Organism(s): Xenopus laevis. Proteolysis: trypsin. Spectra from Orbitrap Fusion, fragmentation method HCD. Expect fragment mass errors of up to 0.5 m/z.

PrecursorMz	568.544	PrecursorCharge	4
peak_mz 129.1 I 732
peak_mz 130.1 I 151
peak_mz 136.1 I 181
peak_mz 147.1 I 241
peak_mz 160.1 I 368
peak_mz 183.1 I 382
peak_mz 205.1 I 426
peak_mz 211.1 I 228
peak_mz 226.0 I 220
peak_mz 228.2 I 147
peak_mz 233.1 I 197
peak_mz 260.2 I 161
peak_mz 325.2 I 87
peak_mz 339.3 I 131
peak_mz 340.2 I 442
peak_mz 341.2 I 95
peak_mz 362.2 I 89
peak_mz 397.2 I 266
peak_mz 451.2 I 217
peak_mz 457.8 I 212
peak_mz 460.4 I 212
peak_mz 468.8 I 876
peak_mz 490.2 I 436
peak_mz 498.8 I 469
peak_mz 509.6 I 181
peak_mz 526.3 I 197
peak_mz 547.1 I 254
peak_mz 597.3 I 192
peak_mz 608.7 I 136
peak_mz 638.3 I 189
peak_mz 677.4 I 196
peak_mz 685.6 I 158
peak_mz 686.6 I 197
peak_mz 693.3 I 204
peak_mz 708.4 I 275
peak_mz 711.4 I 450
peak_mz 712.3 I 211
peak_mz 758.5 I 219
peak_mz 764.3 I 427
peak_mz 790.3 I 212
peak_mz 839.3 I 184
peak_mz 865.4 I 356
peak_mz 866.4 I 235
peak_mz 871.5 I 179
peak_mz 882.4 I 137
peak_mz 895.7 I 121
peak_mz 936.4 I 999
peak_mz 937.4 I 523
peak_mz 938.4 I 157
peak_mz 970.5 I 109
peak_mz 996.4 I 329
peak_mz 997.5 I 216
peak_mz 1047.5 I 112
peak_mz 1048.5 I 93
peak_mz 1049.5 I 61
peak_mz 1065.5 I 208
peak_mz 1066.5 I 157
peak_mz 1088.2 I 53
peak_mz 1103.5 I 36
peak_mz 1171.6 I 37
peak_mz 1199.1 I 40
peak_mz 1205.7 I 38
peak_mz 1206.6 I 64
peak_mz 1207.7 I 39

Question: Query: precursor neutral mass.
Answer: 2270.147 Da. Working: subtract the proton mass 1.00728 from the m/z, then multiply by 4.

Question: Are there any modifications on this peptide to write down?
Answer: No modifications to list.

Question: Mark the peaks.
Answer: y8 936.4 | y8 2+ 468.8 | y1-H2O 129.1 | y8 M+1 937.4 | b9 2+ 498.8 | y6 711.4 | a2 205.1 | b8-NH3 865.4 | b9 996.4 | y3 397.2 | b10 2+ 547.1 | y1 147.1 | b8-NH3 M+1 866.4 | b9 M+1 997.5 | y6 M+1 712.3 | y9 1065.5 | y6-H2O 693.3 | y4 526.3 | b2 233.1 | y5 597.3 | y11 2+ or b6-H2O 638.3 | y7 839.3 | y2 260.2 | y9 M+1 1066.5 | b8 882.4 | y9-H2O 1047.5 | b11 1206.6 | b11 M+1 1207.7

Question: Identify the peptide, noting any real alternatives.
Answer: MTANTHLLNPLEPQNAEHLK (confidence 0.99)

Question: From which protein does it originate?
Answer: non-specific serine/threonine protein kinase (srpk1.S, A0A8J1MBC9), residues 435 to 454; number of other genes with the same peptide: 1.

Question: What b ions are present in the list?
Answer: b2, b8, b9, b10 and b11.

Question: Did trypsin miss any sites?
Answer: Missed sites: 0.